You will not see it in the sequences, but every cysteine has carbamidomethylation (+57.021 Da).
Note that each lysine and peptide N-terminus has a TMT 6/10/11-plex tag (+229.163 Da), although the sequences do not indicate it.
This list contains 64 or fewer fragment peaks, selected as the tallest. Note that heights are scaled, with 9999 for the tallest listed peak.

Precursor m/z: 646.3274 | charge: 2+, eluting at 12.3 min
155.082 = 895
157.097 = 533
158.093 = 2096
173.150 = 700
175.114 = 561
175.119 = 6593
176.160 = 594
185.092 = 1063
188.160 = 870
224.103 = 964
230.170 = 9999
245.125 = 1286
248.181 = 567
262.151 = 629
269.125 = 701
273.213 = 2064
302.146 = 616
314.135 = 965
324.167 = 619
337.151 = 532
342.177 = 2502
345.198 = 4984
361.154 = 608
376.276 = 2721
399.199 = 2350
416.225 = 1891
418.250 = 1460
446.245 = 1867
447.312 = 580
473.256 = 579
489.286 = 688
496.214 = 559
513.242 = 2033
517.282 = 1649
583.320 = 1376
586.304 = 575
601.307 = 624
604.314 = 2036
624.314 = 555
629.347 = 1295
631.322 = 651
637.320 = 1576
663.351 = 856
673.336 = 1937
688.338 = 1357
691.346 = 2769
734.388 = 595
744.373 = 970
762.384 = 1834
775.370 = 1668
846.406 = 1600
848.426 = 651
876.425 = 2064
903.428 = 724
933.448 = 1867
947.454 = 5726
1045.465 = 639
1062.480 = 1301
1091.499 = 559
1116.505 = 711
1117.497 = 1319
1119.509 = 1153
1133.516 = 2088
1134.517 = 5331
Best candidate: DTASSANGPSR
Match probability: 0.99
PTMs: only the fixed ones
Calculated mass: 1290.6367 Da
Mass error: +2.7 ppm
Cleavages seen: 10 of 10
Source protein: BAG family molecular chaperone regulator 3 (Bag3, Q9JLV1)
Location: 63-73
Organism: Mus musculus
Observed mass: 1290.640 Da
Residues whose order the peaks leave open: none
Fragment annotation:
155.082 = 895 = int GP
157.097 = 533 = int PS-CO
158.093 = 2096 = y1-NH3
173.150 = 700 = none
175.114 = 561 = none
175.119 = 6593 = y1
176.160 = 594 = none
185.092 = 1063 = int PS
188.160 = 870 = none
224.103 = 964 = none
230.170 = 9999 = cleaved tag
245.125 = 1286 = y2-NH3
248.181 = 567 = none
262.151 = 629 = y2
269.125 = 701 = int NGP
273.213 = 2064 = none
302.146 = 616 = none
314.135 = 965 = none
324.167 = 619 = none
337.151 = 532 = none
342.177 = 2502 = y3-NH3
345.198 = 4984 = b1
361.154 = 608 = none
376.276 = 2721 = none
399.199 = 2350 = y4-NH3
416.225 = 1891 = y4
418.250 = 1460 = a2
446.245 = 1867 = b2
447.312 = 580 = none
473.256 = 579 = none
489.286 = 688 = a3
496.214 = 559 = none
513.242 = 2033 = y5-NH3
517.282 = 1649 = b3
583.320 = 1376 = none
586.304 = 575 = b4-H2O
601.307 = 624 = y6
604.314 = 2036 = b4
624.314 = 555 = none
629.347 = 1295 = none
631.322 = 651 = none
637.320 = 1576 = p-H2O++
663.351 = 856 = a5
673.336 = 1937 = b5-H2O
688.338 = 1357 = y7
691.346 = 2769 = b5
734.388 = 595 = a6
744.373 = 970 = b6-H2O
762.384 = 1834 = b6
775.370 = 1668 = y8
846.406 = 1600 = y9
848.426 = 651 = a7
876.425 = 2064 = b7
903.428 = 724 = none
933.448 = 1867 = b8
947.454 = 5726 = y10
1045.465 = 639 = none
1062.480 = 1301 = none
1091.499 = 559 = none
1116.505 = 711 = none
1117.497 = 1319 = none
1119.509 = 1153 = none
1133.516 = 2088 = none
1134.517 = 5331 = none

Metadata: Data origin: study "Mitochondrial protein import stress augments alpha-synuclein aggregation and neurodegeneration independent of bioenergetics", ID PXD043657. Sample organism: Mus musculus. Sample conditions: material: spinal cord, Triton X-100 insoluble fraction; extract: 0.5% Triton X-100 insoluble fraction. The sample was digested using trypsin. Mass spectrometer used: Orbitrap Fusion Lumos.